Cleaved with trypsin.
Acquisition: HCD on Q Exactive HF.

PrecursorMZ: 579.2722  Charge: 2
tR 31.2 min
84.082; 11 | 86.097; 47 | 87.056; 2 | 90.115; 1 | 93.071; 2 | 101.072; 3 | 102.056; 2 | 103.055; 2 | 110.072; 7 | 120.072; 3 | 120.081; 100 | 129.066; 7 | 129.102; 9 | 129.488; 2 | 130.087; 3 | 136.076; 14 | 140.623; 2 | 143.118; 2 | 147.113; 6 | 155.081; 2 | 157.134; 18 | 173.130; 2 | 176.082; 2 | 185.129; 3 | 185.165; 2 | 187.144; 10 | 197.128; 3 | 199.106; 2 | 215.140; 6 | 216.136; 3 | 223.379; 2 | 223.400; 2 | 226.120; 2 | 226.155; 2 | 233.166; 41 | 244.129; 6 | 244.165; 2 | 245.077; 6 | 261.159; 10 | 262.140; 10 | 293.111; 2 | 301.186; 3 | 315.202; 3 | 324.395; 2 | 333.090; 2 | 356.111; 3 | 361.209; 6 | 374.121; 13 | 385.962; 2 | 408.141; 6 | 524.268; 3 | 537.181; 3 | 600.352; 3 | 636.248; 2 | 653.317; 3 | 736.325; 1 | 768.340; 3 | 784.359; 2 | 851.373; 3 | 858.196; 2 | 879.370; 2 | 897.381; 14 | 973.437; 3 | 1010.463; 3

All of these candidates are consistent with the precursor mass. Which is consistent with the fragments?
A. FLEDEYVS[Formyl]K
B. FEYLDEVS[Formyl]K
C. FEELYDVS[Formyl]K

A

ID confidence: probable
Peak labels: imm. K-NH3 84.082, imm. L/I 86.097, imm. E 102.056, imm. F 120.081, y1-H2O 129.102, y1-NH3 130.087, imm. Y 136.076, y1 147.113, a2 233.166, y2-H2O 244.129, int. ED 245.077, b2 261.159, y2 262.140, int. EY 293.111, int. EDE-H2O 356.111, y3 361.209, int. EDE 374.121, int. DEY 408.141, y4 524.268, int. EDEY 537.181, y5 653.317, y6 768.340, y7-H2O 879.370, y7 897.381, y8 1010.463